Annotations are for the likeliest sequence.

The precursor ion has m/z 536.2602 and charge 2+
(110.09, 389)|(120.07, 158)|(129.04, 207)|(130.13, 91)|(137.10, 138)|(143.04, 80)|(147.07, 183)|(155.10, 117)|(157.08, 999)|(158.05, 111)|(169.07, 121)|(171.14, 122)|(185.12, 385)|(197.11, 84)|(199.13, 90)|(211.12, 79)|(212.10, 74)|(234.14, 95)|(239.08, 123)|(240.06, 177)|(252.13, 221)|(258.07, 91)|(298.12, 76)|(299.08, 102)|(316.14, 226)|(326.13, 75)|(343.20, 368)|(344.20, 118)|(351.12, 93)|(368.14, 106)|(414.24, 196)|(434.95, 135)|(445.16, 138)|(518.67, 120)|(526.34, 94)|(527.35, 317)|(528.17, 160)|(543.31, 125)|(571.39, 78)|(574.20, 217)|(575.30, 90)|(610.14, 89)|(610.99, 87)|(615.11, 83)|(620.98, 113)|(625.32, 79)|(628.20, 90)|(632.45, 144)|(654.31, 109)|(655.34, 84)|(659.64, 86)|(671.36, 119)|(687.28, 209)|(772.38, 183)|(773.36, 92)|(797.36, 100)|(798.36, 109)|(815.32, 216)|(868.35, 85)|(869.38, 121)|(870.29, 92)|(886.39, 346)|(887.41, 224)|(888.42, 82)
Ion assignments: 185.12 -> y1 | 239.08 -> b2-18 | 240.06 -> b2-17 | 298.12 -> y2-18 | 299.08 -> y2-17 | 316.14 -> y2 | 368.14 -> b3-17 | 445.16 -> y3 | 527.35 -> precursor-18^2+ | 574.20 -> y4 | 575.30 -> y4 iso1 | 687.28 -> y5 | 797.36 -> y6-18 | 798.36 -> y6-17 | 815.32 -> y6 | 869.38 -> b7-18
Candidate sequences:
1. QQQLEEMR(+10) (0.99)
Monoisotopic mass: 1070.5054 Da; Precursor mass error: +0.4 ppm; Explained intensity: 27%; Protein's organism: Homo sapiens; Precursor neutral mass: 1070.506 Da; Order taken from the database: none

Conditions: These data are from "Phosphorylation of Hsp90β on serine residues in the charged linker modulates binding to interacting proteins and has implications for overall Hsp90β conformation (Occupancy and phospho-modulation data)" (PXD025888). The material is from Homo sapiens. Instrument for these spectra: Orbitrap Fusion. Fragment m/z values are accurate only to about 0.5.